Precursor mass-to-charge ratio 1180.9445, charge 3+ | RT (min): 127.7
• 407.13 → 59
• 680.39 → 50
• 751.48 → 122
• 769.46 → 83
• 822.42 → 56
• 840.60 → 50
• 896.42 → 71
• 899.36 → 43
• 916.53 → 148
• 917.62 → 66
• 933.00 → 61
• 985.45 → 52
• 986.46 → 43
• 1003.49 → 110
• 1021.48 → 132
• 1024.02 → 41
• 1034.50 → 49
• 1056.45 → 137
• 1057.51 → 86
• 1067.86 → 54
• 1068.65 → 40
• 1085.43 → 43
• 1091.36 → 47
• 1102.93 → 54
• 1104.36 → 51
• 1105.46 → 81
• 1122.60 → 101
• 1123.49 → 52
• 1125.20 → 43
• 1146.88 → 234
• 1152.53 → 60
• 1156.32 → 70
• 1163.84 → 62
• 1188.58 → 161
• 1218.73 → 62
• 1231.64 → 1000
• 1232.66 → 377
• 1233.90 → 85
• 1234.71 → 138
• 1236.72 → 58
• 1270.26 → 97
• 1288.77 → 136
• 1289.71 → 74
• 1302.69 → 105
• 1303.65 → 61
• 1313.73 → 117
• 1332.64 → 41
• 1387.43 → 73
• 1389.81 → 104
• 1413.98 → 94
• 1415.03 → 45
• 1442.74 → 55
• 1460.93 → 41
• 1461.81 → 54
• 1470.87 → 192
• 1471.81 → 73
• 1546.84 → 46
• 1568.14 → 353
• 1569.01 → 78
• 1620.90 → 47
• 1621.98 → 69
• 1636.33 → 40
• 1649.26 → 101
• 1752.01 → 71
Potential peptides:
  (cam)-VLQAQTAFSANPANPAILSEASAPISQDGNLYPK - doubtful, 35%
Peak assignments:
- y3, 407.13
- b6-H2O, 680.39
- b7-H2O, 751.48
- b7, 769.46
- b8, 916.53
- b8 iso1, 917.62
- b18++, 933.00
- b9-H2O, 985.45
- b9 or y9-H2O, 1003.49
- y9, 1021.48
- b23-H2O++, 1146.88
- b11, 1188.58
- y11, 1231.64
- y11 iso1, 1232.66
- y12, 1302.69
- y12 iso1, 1303.65
- y13, 1389.81
- b14, 1470.87
- b14 iso1, 1471.81
- b31++, 1568.14
- b16-H2O, 1620.90
- y32++, 1636.33
- b32++, 1649.26
- b17, 1752.01

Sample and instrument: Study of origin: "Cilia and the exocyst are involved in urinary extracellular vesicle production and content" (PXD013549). Sample species: Canis lupus familiaris. Sample conditions: strain: MDCK; material: extracellular vesicles from conditioned medium; medium: MEM with 5% exosome-depleted FBS; extract: ultracentrifugation pellet, tryptic digest. The peptides result from digestion with trypsin. Instrument for these spectra: LTQ Orbitrap Elite. The fragment scans are low resolution (about ±0.5 m/z).